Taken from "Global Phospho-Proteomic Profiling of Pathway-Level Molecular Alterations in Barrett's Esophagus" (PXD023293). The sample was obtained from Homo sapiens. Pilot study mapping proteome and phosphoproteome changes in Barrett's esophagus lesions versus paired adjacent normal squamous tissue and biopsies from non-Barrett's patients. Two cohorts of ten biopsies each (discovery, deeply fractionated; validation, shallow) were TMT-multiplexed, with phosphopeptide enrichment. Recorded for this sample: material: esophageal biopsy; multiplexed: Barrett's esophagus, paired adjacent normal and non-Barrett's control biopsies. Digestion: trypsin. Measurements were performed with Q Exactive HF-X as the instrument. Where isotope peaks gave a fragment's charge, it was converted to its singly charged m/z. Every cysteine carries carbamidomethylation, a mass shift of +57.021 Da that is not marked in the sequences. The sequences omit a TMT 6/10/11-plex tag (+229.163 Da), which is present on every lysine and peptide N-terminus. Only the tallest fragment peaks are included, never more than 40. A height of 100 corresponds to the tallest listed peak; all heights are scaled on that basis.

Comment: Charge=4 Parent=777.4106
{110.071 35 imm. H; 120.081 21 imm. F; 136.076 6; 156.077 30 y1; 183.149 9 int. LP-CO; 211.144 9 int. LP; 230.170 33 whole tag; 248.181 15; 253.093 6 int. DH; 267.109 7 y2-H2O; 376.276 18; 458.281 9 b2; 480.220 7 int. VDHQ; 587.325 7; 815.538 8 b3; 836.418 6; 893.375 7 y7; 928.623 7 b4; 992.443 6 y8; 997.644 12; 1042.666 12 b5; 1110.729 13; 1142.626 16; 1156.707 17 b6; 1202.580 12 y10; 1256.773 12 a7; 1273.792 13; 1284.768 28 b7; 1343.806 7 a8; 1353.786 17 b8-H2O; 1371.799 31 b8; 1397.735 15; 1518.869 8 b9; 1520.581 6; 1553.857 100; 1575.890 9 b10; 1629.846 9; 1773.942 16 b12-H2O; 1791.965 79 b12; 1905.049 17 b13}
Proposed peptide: LDKLNNQSFGTDLPLVDHQVEEH
Certainty: high, 99%
Modifications: only the fixed ones | Molecular formula: C131[13C]8H218N34[15N]2O44 | Bonds covered: 14 of 22 | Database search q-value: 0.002 | Protein: Periplakin (PPL, O60437) | Specificity: one end was not made by the enzyme | Order not shown by the fragments: L1-D2, T11-D12, P14-L15, D17-E22